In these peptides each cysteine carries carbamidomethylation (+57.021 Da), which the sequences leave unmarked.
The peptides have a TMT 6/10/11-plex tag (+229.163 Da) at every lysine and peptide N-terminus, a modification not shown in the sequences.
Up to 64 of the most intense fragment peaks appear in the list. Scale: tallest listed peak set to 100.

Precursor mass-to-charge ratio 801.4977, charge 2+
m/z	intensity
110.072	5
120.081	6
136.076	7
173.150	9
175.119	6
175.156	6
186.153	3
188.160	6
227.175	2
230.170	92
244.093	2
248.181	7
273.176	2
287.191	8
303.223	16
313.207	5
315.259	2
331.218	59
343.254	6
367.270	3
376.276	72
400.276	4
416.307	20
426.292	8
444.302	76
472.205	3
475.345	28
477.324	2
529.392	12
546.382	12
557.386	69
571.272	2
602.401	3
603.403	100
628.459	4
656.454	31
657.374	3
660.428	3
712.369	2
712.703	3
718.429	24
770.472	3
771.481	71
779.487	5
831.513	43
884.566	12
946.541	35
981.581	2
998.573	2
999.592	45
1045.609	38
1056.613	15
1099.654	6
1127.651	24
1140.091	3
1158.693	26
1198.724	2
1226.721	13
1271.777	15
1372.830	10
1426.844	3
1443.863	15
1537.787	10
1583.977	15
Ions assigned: {"376.28": "y1", "475.35": "y2", "546.38": "y3", "603.40": "y4", "718.43": "y5", "831.51": "y6", "946.54": "y7", "1045.61": "y8", "1158.69": "y9", "1271.78": "y10", "331.22": "b1", "444.30": "b2", "557.39": "b3", "656.45": "b4", "771.48": "b5", "884.57": "b6", "999.59": "b7", "1056.61": "b8", "1127.65": "b9", "1226.72": "b10", "426.29": "b2-H2O", "981.58": "b7-H2O", "303.22": "a1", "416.31": "a2", "529.39": "a3", "628.46": "a4", "1099.65": "a9", "1198.72": "a10", "227.18": "internal-II", "244.09": "internal-DGA", "230.17": "cleaved tag"}
Best match: TIIVDLDGAVK - very high
Chemical formula: C67[13C]8H130N14[15N]2O21; Calculated monoisotopic mass: 1600.9806 Da; Backbone bonds with an ion: 10 of 10; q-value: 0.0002; Neutral mass: 1600.981 Da; Stretches of unproven order: none

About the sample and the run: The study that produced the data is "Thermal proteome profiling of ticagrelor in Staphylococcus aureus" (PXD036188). Sample from Staphylococcus aureus. Recorded for this sample: tmt mix: ticagrelor doses and temperatures (2D thermal proteome profiling). Proteins were cut into peptides with trypsin. Source instrument: Q Exactive.